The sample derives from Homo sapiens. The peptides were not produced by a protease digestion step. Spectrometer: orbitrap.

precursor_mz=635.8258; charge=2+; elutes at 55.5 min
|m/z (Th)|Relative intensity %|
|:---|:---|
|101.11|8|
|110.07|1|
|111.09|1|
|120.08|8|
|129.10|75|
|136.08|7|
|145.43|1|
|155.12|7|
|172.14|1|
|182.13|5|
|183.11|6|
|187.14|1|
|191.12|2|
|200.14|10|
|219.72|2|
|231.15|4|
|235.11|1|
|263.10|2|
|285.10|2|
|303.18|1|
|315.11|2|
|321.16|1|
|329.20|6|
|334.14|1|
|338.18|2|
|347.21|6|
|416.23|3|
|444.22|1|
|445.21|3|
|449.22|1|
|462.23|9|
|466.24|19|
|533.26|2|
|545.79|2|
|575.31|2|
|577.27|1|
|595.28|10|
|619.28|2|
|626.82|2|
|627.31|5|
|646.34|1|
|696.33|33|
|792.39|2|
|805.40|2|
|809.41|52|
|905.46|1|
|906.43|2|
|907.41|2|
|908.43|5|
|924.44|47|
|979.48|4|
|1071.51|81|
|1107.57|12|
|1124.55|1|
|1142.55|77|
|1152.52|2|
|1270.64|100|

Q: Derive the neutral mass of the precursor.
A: 1269.637 Da, calculated as (m/z − 1.00728) × 2.

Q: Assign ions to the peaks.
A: 338.18 is y2 +RY, 466.24 is y3 +Q, 595.28 is y4 +E, 696.33 is y5 +T, 809.41 is y6 +L, 924.44 is y7 +D, 1071.51 is y8 +F, 1142.55 is y9 +A, 200.14 is b2 +KA, 347.21 is b3 +F, 462.23 is b4 +D, 575.31 is b5 +L, 805.40 is b7 +TE, 321.16 is y2-NH3, 449.22 is y3-NH3, 577.27 is y4-H2O, 792.39 is y6-NH3, 906.43 is y7-H2O, 907.41 is y7-NH3, 1124.55 is y9-H2O, 182.13 is b2-H2O, 183.11 is b2-NH3, 329.20 is b3-H2O, 444.22 is b4-H2O, 445.21 is b4-NH3, 101.11 is a1, 172.14 is a2, 626.82 is p-H2O 2+, 627.31 is p-NH3 2+, 1270.64 is p, 235.11 is int FD-CO, 263.10 is int FD, 334.14 is int AFD, 120.08 is imm F, 136.08 is imm Y

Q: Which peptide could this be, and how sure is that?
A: KAFDLTEQRY [secure]

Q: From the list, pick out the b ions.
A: b2, b3, b4, b5 and b7.

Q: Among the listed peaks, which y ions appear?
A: y2, y3, y4, y5, y6, y7, y8 and y9.

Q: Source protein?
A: Serine/threonine-protein kinase tousled-like 2 (TLK2, Q86UE8), residues 478 to 487.